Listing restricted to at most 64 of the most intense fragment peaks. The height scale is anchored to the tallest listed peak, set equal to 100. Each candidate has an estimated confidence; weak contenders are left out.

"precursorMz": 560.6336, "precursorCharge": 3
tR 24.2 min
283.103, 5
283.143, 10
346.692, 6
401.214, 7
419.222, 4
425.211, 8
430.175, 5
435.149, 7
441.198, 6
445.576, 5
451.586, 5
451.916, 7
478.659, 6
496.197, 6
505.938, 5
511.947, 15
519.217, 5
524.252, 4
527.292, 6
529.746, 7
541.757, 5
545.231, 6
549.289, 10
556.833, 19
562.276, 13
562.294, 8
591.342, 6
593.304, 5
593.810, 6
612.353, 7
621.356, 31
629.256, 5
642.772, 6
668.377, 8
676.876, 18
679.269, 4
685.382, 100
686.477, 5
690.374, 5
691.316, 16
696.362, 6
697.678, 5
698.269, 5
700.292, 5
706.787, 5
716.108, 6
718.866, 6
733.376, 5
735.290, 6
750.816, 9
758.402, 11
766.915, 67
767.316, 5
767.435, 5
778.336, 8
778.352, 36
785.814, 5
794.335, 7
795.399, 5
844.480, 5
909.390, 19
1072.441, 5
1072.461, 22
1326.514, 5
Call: FYQELRPTENVKR
Confidence in the match: 90%
Other candidates: none close
Elemental formula: C75H118N22O22; Bonds covered: 5 of 12; Observed mass: 1678.879 Da
Marked peaks: 283.143 is a2; 419.222 is b6^2; 527.292 is internal QELR; 556.833 is y9^2; 612.353 is y10-H2O^2; 621.356 is y10^2; 676.876 is y11-NH3^2; 685.382 is y11^2; 758.402 is y12-NH3^2; 766.915 is y12^2

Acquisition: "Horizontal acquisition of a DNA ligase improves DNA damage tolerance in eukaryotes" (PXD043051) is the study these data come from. Organism(s): Adineta vaga. Experimental condition: material: whole animal soluble protein extract. Cleavage enzyme: trypsin. Instrument: timsTOF Pro.